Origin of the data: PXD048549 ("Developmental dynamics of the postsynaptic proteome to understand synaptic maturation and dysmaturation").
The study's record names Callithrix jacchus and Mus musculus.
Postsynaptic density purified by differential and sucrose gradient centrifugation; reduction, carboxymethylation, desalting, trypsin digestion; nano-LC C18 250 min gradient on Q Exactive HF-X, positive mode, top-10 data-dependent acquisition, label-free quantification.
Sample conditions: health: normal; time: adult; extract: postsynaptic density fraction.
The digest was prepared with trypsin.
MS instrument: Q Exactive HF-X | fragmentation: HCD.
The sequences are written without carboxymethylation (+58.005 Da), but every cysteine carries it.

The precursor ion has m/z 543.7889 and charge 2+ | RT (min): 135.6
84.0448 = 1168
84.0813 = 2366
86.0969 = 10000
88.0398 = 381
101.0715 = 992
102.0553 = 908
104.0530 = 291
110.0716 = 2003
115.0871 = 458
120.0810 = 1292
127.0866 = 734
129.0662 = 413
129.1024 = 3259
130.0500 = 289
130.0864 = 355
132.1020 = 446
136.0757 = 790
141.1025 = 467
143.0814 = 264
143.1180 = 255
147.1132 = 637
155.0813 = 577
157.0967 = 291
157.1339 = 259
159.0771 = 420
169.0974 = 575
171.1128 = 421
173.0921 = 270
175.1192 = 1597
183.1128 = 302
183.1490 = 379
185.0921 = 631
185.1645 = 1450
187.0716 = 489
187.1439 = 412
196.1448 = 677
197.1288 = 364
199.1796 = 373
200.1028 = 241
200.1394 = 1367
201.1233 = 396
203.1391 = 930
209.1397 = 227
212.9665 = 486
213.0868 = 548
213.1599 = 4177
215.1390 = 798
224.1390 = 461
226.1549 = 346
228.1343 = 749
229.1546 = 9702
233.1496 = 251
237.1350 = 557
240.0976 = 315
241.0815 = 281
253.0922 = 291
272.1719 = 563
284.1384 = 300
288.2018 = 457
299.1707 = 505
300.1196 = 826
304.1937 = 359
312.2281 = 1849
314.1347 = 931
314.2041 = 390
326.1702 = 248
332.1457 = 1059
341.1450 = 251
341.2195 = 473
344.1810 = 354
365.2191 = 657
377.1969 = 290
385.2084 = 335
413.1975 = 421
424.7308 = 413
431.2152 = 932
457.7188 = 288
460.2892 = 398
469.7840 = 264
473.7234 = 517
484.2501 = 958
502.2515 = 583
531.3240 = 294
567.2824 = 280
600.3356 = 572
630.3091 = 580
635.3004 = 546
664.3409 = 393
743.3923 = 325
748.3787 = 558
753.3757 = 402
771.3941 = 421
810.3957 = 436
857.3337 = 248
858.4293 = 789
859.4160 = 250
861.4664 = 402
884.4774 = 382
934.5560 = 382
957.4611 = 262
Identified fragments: Imm-Q-NH3 = 84.0448 | Imm-L/I = 86.0969 | Imm-D = 88.0398 | Imm-Q = 101.0715 | Imm-H = 110.0716 | y1 = 132.1020 | y2 = 229.1546 | VAQ internal = 299.1707 | b3-H2O = 314.1347 | y3-H2O = 326.1702 | b3 = 332.1457 | y3 = 344.1810 | b4 = 431.2152 | b5 = 502.2515 | b6 = 630.3091 | b7 = 743.3923 | b8 = 858.4293
Top candidate: GHHVAQLDPL
Match probability: 0.99
Modified residues: none
Matched intensity: 38%
Bond coverage: 7 of 9
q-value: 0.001
Observed mass: 1085.563 Da
Specificity: one end was not made by the enzyme
Residues whose order the peaks leave open: G1-H3